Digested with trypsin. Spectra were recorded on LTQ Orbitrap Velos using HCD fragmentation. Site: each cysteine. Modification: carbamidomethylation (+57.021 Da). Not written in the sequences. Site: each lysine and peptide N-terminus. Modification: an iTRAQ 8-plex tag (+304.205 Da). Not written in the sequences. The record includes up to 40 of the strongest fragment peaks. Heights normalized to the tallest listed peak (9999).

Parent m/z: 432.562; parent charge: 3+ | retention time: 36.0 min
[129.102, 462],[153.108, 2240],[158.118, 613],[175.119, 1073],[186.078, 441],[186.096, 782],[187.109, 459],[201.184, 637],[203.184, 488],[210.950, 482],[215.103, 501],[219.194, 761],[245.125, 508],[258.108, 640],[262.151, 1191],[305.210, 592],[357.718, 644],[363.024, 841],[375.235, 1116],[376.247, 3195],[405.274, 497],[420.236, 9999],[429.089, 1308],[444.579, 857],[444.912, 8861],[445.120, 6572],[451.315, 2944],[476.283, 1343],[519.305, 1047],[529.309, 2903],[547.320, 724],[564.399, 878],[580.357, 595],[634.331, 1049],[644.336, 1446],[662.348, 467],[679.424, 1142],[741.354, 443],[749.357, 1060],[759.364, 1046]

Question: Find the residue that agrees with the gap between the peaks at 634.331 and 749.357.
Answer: The interval measures 115.026 and matches aspartate (D), residue mass 115.027.

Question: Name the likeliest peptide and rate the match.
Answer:
- DVDDATLSR [0.99]

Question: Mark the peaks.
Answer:
- 175.12: y1
- 245.13: y2-NH3
- 262.15: y2
- 305.21: whole tag
- 375.24: y3
- 420.24: b1
- 476.28: y4
- 519.31: b2
- 529.31: y5-H2O
- 547.32: y5
- 634.33: b3
- 644.34: y6-H2O
- 662.35: y6
- 749.36: b4
- 759.36: y7-H2O

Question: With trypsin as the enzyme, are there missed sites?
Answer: Count: 0.

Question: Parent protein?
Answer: Peripherin (Prph, P21807, Rattus norvegicus), residues 200 to 208.